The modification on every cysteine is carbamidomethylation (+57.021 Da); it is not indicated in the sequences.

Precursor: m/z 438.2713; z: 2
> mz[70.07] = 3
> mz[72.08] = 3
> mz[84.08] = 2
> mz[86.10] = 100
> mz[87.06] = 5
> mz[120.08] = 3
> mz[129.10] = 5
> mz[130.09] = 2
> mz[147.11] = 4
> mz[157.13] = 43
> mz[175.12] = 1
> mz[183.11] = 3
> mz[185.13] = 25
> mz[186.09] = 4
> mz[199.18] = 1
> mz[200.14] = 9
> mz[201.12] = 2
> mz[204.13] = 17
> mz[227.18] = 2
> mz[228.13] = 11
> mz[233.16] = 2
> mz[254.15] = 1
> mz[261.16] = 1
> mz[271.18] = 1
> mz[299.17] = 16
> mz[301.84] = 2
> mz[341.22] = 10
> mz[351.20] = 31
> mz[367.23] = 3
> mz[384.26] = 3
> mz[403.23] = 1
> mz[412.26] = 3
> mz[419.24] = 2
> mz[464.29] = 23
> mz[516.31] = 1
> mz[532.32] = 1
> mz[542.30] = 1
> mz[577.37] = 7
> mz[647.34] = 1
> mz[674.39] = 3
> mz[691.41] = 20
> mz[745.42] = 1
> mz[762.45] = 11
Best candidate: LANILFGK
Assignment confidence: confident, 99%
Calculated monoisotopic mass: 874.5276 Da | Precursor error: +0.5 ppm | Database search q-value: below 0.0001 | Stretches of unproven order: none
Matched peaks: [(86.10, "imm(L/I)"), (157.13, "a2"), (351.20, "y3"), (185.13, "b2"), (464.29, "y4"), (691.41, "y6"), (204.13, "y2"), (299.17, "b3"), (762.45, "y7"), (228.13, "int NI"), (341.22, "int NIL"), (200.14, "int NI-CO"), (577.37, "y5"), (129.10, "y1-H2O"), (87.06, "imm(N)"), (186.09, "int AN"), (147.11, "y1"), (120.08, "imm(F)"), (412.26, "b4"), (384.26, "a4"), (674.39, "y6-NH3"), (227.18, "int IL"), (84.08, "imm(K-NH3)"), (130.09, "y1-NH3"), (233.16, "int LF-CO"), (271.18, "a3"), (745.42, "y7-NH3"), (199.18, "int IL-CO"), (261.16, "int LF")]

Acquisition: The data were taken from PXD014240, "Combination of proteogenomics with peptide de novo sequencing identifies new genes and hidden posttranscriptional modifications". Taxonomy: Sordaria macrospora. Conditions of this sample: strain: R19027 (wild type); genotype: wild type; genome: PRJNA391581; material: mycelium; time: 7 days; medium: BMM liquid medium; method: trypsin digestion, pH 8. Proteolytic enzyme: trypsin.